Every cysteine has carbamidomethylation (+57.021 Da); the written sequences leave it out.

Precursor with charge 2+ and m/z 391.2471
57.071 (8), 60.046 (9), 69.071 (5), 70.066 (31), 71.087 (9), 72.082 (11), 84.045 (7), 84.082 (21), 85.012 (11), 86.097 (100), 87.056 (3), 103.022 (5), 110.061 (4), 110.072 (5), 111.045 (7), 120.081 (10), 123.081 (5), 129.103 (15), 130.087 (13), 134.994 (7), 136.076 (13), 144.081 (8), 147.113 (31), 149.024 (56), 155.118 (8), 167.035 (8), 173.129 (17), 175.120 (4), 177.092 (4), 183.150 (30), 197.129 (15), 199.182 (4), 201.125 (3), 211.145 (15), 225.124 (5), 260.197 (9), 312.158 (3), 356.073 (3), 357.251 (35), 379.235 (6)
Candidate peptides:
#1 [Gln->pyro-Glu]-QLSIPIK (confidence 95%)
Modified residues: cyclisation to pyroglutamate on the N-terminus
Elemental formula: C37H64N8O10
Monoisotopic mass: 780.4745 Da
Intensity explained: 64%
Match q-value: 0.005
Peak labels: 60.046: imm(S), 70.066: imm(P), 84.045: a1, 84.082: imm(K-NH3), 86.097: imm(L/I), 129.103: y1-H2O, 130.087: y1-NH3, 147.113: y1, 173.129: internal LS-CO, 183.150: internal IP-CO, 197.129: a2, 201.125: internal LS, 211.145: internal IP, 225.124: b2, 260.197: y2, 312.158: b3, 357.251: y3

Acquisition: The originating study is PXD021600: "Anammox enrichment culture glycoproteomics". The study covers Candidatus Kuenenia stuttgartensis and Candidatus Brocadia sapporoensis. The study characterises the surface-layer protein glycosylation of anammox bacteria, mainly Ca. Kuenenia stuttgartiensis, using a new untargeted glycoproteomics approach that bins glycan masses from high-resolution shotgun proteomics data. Enrichment culture biomass and a gel-isolated putative surface-layer protein of Ca. Brocadia sapporoensis were analysed. Recorded for this sample: material: enrichment culture biomass. Enzymatic digestion was performed using trypsin. Instrument = Q Exactive; fragmentation = HCD.